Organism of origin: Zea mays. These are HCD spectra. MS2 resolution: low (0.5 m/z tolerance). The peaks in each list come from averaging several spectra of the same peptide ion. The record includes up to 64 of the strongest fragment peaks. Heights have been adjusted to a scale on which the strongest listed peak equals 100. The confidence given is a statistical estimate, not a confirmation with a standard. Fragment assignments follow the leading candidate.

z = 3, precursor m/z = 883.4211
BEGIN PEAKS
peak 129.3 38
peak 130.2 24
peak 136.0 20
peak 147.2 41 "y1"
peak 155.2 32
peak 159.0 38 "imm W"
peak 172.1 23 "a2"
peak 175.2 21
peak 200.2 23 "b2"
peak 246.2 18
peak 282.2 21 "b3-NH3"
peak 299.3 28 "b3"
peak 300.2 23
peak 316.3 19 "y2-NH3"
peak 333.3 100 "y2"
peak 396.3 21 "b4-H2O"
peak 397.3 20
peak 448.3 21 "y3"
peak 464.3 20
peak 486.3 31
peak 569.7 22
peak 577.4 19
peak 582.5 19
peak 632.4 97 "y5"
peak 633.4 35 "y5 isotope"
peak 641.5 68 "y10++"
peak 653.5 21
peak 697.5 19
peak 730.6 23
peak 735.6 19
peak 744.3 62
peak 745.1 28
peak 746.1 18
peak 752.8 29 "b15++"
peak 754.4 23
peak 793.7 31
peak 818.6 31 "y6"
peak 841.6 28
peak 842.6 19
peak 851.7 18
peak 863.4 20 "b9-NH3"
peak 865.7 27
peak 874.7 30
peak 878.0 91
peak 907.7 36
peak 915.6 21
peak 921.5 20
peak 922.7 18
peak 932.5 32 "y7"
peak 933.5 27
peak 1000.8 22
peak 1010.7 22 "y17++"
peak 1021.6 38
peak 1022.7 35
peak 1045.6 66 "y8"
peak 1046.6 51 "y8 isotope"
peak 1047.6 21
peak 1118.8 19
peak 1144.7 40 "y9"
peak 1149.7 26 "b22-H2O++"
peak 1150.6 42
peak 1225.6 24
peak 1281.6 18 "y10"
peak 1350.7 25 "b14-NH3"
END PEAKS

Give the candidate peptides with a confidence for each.
QAVDSGAHNATDSLHVINWPSDWK [firm]

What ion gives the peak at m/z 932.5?
The m/z 932.5 peak is y7, meaning the last 7 residues (NWPSDWK), charge 1+.